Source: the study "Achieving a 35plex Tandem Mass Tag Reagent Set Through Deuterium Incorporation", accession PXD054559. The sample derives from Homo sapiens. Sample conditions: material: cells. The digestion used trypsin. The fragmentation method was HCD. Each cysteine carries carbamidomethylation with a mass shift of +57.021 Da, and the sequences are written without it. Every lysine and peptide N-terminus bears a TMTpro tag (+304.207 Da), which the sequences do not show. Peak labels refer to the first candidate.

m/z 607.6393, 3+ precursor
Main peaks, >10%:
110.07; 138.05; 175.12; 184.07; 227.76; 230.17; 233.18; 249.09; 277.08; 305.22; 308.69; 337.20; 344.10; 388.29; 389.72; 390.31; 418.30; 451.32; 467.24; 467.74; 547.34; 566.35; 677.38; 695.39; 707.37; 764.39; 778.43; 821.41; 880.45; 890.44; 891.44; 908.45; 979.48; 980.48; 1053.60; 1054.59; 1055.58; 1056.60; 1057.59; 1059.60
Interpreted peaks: 451.32 y(1) | 566.35 y(2) | 695.39 y(3) | 418.30 b(1) | 547.34 b(2) | 707.37 b(3) | 764.39 b(4) | 821.41 b(5) | 908.45 b(6) | 979.48 b(7) | 677.38 y(3)-H2O | 778.43 y(4)-CH4SO | 890.44 b(6)-H2O | 390.31 a(1) | 880.45 a(6) | 249.09 internal-M(ox)E-CO | 277.08 internal-M(ox)E | 305.22 whole tag | 891.44 b(6)-H2O isotope | 980.48 b(7) isotope
Interpretation: LECGGSAM(ox)EDK
P(correct): 0.99
Lower-ranked matches: none
Mods: oxidation on M8
Error: +1.1 ppm
Intensity explained: 63%
Cleavages seen: 10 of 10
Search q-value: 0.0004
Protein's organism: Homo sapiens
Residues the ladder does not order: none